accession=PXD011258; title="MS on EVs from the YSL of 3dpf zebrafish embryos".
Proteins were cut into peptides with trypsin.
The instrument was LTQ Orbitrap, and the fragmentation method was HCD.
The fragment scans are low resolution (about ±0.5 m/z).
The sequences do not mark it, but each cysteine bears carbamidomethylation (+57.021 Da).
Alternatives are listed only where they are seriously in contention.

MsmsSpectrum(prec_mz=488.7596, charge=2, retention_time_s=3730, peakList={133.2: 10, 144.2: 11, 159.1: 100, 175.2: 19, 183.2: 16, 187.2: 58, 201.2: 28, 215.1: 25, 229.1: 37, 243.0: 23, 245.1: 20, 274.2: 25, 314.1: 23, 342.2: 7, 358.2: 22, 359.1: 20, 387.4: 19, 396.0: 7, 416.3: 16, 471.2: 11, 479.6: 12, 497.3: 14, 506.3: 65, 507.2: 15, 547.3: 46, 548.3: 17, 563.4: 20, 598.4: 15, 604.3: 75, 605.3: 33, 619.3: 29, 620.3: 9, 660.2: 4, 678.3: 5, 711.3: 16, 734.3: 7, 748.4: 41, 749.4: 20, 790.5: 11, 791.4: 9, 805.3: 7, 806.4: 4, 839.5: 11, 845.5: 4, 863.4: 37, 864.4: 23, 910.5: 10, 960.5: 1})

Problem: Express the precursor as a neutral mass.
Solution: In daltons, 975.505, from (m/z − 1.00728) × 2.

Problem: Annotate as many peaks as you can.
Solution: 175.2 = y1, 506.3 = y4, 619.3 = y5, 748.4 = y6, 863.4 = y7, 229.1 = b2, 358.2 = b3, 471.2 = b4, 342.2 = y3-NH3, 845.5 = y7-H2O, 201.2 = a2, 479.6 = parent-H2O²⁺, 507.2 = y4 isotope, 620.3 = y5 isotope, 749.4 = y6 isotope, 864.4 = y7 isotope

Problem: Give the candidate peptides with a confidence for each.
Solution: LDEIFSPR (0.99)

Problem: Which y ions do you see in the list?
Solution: y1, y4, y5, y6 and y7.

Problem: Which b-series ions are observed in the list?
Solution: b2, b3 and b4.

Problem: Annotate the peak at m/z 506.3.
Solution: That peak, m/z 506.3, is y4: the last 4 residues (FSPR), charge 1+.

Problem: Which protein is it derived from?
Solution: Protein tweety homolog 2-like (ttyh2l, Q6NUZ2), residues 157 to 164.